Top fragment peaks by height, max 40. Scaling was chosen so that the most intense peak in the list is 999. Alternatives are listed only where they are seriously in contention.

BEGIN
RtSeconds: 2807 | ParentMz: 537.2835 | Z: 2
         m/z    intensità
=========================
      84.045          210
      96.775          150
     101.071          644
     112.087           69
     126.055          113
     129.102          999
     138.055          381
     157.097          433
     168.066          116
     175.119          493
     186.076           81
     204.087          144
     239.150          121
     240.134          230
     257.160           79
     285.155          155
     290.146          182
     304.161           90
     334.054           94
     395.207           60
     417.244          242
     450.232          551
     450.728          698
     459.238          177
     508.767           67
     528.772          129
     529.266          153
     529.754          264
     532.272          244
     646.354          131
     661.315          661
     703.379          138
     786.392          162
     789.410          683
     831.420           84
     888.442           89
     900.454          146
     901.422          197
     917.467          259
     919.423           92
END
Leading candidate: GVQKEDIER, probability 99%
Formula: C44H76N14O17
Precursor mass error: +1.1 ppm
Share of listed intensity explained: 64%
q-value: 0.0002
Measured neutral mass: 1072.552 Da
Order taken from the database: none
Annotation: 84.045 = Imm-E-H2O, 101.071 = Imm-Q, 112.087 = Imm-R-NH3, 129.102 = a_2, 157.097 = b_2, 175.119 = y_1, 257.160 = a_3, 285.155 = b_3, 304.161 = y_2, 395.207 = y_6++, 417.244 = y_3, 450.728 = y_7-NH3++, 459.238 = y_7++, 508.767 = y_8++, 528.772 = prec-NH3++, 532.272 = y_4, 661.315 = y_5, 789.410 = y_6, 917.467 = y_7

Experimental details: Digest: trypsin. Recorded with HCD fragmentation (instrument: Q Exactive).